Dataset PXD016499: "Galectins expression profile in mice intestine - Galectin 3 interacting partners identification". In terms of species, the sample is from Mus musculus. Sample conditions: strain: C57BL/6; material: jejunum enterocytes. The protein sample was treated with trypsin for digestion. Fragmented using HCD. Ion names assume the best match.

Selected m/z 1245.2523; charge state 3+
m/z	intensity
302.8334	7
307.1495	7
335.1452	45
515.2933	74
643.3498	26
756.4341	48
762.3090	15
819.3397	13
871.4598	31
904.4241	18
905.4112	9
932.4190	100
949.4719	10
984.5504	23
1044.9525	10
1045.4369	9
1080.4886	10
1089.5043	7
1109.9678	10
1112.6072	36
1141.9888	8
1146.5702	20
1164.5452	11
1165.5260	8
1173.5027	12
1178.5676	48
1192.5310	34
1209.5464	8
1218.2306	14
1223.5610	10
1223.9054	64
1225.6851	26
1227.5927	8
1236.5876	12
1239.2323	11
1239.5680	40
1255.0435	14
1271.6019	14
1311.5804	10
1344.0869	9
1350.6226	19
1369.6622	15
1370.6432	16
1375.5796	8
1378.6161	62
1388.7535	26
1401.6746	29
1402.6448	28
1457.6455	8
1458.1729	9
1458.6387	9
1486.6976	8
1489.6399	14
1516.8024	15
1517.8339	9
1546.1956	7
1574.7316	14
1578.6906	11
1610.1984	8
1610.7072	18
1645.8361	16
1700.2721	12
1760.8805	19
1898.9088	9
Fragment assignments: none
Match: unassigned